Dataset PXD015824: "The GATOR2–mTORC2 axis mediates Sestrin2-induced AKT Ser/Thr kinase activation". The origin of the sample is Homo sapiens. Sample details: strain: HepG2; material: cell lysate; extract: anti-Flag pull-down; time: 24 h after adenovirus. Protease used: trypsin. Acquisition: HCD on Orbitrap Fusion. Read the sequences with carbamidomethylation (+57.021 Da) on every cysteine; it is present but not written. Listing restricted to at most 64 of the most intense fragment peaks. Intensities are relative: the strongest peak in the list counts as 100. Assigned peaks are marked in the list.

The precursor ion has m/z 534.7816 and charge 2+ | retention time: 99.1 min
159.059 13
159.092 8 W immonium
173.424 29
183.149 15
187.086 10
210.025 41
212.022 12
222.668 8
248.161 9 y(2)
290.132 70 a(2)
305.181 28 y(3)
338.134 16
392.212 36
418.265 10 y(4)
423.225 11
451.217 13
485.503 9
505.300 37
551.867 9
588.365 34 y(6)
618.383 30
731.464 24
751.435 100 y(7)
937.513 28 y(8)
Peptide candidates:
  MWYGLLGTK (secure)
Mods: none | Chemical formula: C51H77N11O12S | Error: +1.2 ppm | Protein: Diacylglycerol kinase kappa (DGKK, Q5KSL6) | Observed mass: 1067.549 Da